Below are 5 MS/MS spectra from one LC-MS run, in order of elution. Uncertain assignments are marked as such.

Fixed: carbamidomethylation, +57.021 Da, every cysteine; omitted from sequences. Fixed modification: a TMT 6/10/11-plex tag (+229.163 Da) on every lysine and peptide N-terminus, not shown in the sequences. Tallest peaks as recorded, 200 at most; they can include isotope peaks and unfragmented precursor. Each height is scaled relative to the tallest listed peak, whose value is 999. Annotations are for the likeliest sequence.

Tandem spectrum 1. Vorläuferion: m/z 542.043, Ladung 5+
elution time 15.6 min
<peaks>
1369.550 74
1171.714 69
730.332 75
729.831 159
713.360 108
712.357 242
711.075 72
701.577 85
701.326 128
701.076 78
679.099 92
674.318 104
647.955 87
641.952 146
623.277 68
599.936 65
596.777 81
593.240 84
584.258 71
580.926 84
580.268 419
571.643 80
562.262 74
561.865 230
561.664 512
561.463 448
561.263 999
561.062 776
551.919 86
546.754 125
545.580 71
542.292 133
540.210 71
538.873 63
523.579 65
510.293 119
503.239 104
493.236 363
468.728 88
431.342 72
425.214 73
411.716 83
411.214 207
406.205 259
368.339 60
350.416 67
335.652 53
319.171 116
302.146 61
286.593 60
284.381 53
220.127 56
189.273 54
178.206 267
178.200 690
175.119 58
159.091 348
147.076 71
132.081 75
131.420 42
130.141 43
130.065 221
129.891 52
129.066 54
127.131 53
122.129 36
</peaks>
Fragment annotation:
y1 +R: 175.119
y3 +SG: 319.171
y4 +S: 406.205
y5 +S: 493.236
y6 +S: 580.268
b6: 712.357
b7++ +H: 425.214
b8++ +S: 468.728
b13++: 729.831
y3-NH3: 302.146
b9-H2O++: 503.239
b10-H2O++: 546.754
imm(W): 159.091
reporter: 127.131
reporter: 130.141
b6 M+1: 713.360
b13++ M+1: 730.332
Sequence: HGSGSGHSSSYGQHGSGSGWSSSSGR
Certainty: probable
Backbone bonds with an ion: 9 of 25; Residues whose order the peaks leave open: H1-G6, S9-Q13, H14-W20, S24-G25

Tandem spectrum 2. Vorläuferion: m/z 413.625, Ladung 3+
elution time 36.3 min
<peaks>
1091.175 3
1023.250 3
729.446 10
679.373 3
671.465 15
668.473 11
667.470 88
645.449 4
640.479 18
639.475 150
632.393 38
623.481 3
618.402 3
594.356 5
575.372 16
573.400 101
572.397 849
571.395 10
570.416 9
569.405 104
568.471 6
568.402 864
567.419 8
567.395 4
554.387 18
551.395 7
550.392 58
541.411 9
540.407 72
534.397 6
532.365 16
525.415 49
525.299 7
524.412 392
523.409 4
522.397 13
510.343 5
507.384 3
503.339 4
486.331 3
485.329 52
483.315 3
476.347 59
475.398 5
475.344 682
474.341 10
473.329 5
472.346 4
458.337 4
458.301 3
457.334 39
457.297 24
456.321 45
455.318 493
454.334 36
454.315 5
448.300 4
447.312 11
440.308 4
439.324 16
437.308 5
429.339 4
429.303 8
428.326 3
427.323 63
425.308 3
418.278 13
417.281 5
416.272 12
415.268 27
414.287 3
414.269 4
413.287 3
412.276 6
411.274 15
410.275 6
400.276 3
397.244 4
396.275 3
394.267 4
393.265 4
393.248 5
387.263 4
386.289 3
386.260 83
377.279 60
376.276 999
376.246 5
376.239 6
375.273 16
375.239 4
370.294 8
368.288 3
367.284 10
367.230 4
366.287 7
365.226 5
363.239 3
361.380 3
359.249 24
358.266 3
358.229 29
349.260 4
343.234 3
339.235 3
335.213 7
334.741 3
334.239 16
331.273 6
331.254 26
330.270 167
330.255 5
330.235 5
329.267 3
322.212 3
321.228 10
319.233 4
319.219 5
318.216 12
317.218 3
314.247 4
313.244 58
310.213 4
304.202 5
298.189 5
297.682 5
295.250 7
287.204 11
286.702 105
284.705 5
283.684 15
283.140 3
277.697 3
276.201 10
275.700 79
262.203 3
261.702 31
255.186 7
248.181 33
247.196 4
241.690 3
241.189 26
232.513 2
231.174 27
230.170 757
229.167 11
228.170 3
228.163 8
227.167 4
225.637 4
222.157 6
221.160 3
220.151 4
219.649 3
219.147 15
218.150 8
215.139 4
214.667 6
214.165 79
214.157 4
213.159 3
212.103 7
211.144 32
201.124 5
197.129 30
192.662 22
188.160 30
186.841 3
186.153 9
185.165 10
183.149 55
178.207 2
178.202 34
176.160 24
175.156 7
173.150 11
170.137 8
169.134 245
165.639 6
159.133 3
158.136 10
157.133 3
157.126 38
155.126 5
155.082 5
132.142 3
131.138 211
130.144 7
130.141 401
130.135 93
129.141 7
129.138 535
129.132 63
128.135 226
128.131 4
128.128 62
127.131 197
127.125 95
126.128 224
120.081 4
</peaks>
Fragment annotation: no ion series assigned
Sequence: unassigned

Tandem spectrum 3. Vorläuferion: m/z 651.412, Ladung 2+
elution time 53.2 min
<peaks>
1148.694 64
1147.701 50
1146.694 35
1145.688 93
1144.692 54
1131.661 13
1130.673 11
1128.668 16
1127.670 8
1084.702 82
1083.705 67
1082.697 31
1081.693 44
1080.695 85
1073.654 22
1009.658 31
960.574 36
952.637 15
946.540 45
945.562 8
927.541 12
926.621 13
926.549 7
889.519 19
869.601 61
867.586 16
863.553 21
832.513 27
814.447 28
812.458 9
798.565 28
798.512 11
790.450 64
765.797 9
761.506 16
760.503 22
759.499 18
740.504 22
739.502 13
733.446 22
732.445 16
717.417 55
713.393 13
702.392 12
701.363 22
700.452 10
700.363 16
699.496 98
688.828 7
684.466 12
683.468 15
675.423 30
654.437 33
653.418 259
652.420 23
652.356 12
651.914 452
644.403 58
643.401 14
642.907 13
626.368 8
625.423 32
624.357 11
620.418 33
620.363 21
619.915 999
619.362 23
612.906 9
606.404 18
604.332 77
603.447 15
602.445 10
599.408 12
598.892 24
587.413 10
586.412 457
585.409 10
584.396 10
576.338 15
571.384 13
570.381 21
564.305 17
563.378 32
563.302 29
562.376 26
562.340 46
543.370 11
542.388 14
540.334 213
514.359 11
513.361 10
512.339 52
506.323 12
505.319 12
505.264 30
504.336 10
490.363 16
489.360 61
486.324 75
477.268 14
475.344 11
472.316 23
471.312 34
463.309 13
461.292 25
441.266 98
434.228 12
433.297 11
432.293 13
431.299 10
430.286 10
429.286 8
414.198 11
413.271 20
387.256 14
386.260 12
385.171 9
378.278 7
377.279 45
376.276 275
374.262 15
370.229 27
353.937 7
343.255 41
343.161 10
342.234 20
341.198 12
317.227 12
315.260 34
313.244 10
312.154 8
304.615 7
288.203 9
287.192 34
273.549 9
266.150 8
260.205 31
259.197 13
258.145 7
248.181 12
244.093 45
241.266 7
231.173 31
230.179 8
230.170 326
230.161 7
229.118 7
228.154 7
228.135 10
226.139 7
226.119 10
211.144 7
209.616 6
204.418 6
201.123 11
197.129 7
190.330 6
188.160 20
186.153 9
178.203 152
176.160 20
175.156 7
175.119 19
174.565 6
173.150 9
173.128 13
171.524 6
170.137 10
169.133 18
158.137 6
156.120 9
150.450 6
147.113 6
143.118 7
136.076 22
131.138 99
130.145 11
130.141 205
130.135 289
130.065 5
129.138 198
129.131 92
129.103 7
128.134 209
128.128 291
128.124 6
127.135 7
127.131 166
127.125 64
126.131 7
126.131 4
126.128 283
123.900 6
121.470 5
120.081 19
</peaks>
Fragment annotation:
y1 +K: 376.276
y2 +E: 505.319
y3 +N: 619.362
y4 +L: 732.445
b1 +I: 343.255
b2 +Q: 471.312
b3 +V: 570.381
b4 +L: 683.468
b6 +NE: 926.549
a1: 315.260
a3: 542.388
intact tag: 230.170
reporter: 126.128
reporter: 126.131
reporter: 126.131
reporter: 127.125
reporter: 127.131
reporter: 127.135
reporter: 128.124
reporter: 128.128
reporter: 128.134
reporter: 129.131
reporter: 129.138
reporter: 130.135
reporter: 130.141
reporter: 130.145
reporter: 131.138
intact tag M+1: 231.173
y1 M+1: 377.279
b3 M+1: 571.384
b4 M+1: 684.466
Sequence: IQVLNEK
Certainty: favoured
Another precursor seems to contribute: GM[Oxidation]AVIPLK (2+), giving b2 434.228, y2 489.360, b3 505.264, y3 586.412, b4 604.332, y4 699.496, b5 717.417, y5 798.565, y6 869.601

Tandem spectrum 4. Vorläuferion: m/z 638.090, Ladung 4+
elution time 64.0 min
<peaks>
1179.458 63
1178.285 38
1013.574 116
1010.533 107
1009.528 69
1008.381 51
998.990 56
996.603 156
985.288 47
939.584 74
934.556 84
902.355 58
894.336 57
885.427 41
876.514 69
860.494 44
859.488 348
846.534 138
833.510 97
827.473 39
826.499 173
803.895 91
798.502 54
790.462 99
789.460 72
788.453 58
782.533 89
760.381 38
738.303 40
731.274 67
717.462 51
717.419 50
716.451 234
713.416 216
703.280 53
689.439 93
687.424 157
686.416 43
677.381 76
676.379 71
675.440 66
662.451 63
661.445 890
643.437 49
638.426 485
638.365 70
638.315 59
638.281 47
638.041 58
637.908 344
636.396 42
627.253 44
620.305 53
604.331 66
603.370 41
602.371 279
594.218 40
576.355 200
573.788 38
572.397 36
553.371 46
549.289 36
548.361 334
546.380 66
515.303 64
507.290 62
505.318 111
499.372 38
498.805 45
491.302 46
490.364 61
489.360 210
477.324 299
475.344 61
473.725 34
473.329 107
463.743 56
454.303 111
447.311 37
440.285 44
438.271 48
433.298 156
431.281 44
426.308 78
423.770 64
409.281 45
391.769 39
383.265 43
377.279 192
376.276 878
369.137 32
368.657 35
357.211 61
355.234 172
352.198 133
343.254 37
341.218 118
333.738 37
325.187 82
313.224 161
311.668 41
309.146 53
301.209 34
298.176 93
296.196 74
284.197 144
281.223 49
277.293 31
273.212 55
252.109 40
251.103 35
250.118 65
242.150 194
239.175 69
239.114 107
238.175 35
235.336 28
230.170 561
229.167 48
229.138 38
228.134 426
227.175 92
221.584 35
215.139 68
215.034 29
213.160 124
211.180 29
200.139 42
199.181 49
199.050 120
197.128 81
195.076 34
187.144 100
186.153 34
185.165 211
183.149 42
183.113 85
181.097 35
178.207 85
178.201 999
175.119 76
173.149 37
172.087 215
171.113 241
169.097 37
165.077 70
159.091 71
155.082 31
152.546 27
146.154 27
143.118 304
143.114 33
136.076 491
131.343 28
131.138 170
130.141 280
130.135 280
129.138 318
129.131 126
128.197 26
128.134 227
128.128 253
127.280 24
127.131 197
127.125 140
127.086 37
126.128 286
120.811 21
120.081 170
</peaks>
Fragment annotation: no ion series assigned
Sequence: unassigned

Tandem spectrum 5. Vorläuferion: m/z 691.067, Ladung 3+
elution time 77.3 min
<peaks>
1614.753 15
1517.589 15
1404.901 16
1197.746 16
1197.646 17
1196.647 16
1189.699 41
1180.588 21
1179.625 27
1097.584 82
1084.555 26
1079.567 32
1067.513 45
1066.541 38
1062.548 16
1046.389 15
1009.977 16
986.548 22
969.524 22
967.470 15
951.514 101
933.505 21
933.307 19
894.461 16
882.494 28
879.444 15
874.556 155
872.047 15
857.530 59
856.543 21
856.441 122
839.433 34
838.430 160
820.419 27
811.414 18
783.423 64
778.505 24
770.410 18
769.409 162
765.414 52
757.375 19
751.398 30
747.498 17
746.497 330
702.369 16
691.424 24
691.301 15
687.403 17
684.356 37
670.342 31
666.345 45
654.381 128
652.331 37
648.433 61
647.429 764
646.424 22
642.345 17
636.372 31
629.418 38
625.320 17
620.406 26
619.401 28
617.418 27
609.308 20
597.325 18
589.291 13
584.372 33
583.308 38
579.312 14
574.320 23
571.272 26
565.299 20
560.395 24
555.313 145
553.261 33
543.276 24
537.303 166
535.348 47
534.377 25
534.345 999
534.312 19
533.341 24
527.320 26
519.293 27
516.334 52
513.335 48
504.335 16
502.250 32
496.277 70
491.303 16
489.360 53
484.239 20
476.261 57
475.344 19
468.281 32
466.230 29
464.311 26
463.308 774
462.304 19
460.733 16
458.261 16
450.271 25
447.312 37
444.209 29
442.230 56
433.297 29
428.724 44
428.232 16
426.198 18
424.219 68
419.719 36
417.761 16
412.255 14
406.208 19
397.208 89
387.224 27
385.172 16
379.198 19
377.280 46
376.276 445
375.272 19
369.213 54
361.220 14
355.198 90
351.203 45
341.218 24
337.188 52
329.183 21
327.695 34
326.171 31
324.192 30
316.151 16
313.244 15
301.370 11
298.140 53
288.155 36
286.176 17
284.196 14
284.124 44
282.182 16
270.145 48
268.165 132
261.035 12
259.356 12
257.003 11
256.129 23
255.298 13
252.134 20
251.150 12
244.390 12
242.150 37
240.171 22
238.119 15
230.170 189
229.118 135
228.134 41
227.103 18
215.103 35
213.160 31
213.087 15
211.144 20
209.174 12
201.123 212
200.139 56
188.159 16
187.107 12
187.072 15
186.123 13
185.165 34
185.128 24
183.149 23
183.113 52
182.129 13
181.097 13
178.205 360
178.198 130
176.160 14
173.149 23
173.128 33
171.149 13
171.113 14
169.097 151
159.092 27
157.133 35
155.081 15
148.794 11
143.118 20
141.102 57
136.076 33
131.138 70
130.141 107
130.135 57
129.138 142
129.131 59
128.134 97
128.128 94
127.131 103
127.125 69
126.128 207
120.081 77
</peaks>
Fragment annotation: no ion series assigned
Sequence: not identified

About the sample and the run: Sample source (organism): Mus musculus. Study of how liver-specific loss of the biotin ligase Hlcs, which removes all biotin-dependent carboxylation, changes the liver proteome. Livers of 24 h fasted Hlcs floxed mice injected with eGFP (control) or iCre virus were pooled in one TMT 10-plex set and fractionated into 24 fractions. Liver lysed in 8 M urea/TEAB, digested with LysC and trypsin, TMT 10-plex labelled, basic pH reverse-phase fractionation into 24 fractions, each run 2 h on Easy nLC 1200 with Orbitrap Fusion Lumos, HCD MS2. Recorded for this sample: run type: fraction series; material: liver; genotype: Hlcs floxed; time: 24 h fasted; tmt mix: eGFP-injected control and iCre-injected Hlcs liver knockout; fraction: 10. Proteolytic enzyme: trypsin. How were the spectra acquired? On Orbitrap Fusion Lumos, using HCD.